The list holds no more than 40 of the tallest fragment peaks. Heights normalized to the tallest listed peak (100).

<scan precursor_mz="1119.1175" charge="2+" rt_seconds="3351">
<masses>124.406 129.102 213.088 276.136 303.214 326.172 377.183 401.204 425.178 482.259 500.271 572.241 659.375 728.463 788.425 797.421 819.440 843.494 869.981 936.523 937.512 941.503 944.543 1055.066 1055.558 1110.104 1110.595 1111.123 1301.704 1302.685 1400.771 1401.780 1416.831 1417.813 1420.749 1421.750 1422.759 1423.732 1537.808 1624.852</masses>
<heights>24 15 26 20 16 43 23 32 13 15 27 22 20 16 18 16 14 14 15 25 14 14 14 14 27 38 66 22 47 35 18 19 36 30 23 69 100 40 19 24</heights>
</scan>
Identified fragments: 129.102 is y1-H2O, 303.214 is y2, 401.204 is b4, 482.259 is b5-H2O, 500.271 is b5, 659.375 is y6, 788.425 is y7, 819.440 is b8-H2O, 936.523 is b9, 1110.104 is precursor-H2O^2, 1110.595 is precursor-NH3^2, 1301.704 is y12, 1400.771 is y13, 1401.780 is y13 13C, 1624.852 is y15
What it could be: {"SIEAVLSHVSEAIIEGLADRK": "90%"}
Elemental formula: C97H165N27O33; Calculated mass: 2236.2063 Da; Error: +6.3 ppm; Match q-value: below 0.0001; Protein match: Small ribosomal subunit protein uS2 (rpsB, F0RC28); Protein positions: 210-230; Observed mass: 2236.220 Da; Order not fixed by the main ion series: S1-A4, S7-H8, S10-I14, G16-D19, R20-K21

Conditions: Species listed for the study: Cellulophaga lytica and Pseudosulfitobacter pseudonitzschiae. Sample details: material: cells from agar colonies; medium: RMAR agar (1.2% agar). Peptides were generated by digestion with trypsin. Acquisition: HCD on Orbitrap Exploris 480.